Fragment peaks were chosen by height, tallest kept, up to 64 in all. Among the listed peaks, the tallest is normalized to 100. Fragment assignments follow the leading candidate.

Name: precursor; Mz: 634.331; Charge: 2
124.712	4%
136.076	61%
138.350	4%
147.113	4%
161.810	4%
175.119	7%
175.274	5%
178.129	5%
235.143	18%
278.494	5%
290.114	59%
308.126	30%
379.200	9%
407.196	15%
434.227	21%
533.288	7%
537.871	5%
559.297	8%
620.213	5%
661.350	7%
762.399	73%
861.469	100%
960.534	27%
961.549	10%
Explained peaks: 147.113 (y_1) | 434.227 (y_4) | 533.288 (y_5) | 661.350 (y_6) | 762.399 (y_7) | 861.469 (y_8) | 960.534 (y_9) | 308.126 (b_3) | 407.196 (b_4) | 290.114 (b_3-18) | 379.200 (a_4) | 136.076 (Y immonium)
Interpretation: GSYVVTQVSAEK (99%)
Mods: none; Theoretical neutral mass: 1266.6456 Da; Cleavages seen: 7 of 11

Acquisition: The study covers Spodoptera frugiperda and Trichoplusia ni. Conditions of this sample: strain: High Five; material: cells; extract: tryptic peptides, high pH reversed-phase prefractionated; method: MaxQuant Andromeda peak list, HCD FTMS. The protease here was trypsin. Processing: isotope clusters collapsed and converted to charge 1; other peaks left as measured.